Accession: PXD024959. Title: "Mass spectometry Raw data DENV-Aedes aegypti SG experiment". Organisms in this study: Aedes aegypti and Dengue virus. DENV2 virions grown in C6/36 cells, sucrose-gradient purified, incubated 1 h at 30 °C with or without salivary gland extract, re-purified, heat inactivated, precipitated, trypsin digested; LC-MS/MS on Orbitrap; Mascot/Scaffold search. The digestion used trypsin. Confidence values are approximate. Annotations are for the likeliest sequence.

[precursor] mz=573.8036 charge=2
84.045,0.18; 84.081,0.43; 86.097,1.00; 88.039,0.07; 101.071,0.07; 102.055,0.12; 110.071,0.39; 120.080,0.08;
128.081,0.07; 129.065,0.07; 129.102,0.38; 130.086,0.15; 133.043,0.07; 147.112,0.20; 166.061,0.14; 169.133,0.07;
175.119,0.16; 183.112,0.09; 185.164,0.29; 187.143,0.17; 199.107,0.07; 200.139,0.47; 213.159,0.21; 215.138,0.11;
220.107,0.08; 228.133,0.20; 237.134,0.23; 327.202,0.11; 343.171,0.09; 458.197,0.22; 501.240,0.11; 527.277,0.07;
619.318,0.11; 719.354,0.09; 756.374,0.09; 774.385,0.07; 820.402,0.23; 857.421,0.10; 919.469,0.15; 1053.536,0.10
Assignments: y1 +K (147.11), y7 (719.35), y8 +T (820.40), y9 +V (919.47), b2 +NL (228.13), b3 +V (327.20), y1-18 (129.10), y1-17 (130.09), a2 (200.14), immonium E-18 (84.05), immonium K-17 (84.08), immonium L/I (86.10), immonium D (88.04), immonium E (102.06)
Plausible peptides:
#1 NLVTGEDGTIK (0.90)
Molecular formula: C48H83N13O19; Theoretical neutral mass: 1145.5928 Da; Precursor error: -0.1 ppm; Share of listed intensity explained: 53%; Backbone bonds with an ion: 4 of 10; Measured neutral mass: 1145.593 Da; Residues whose order the peaks leave open: N1-L2, G5-I10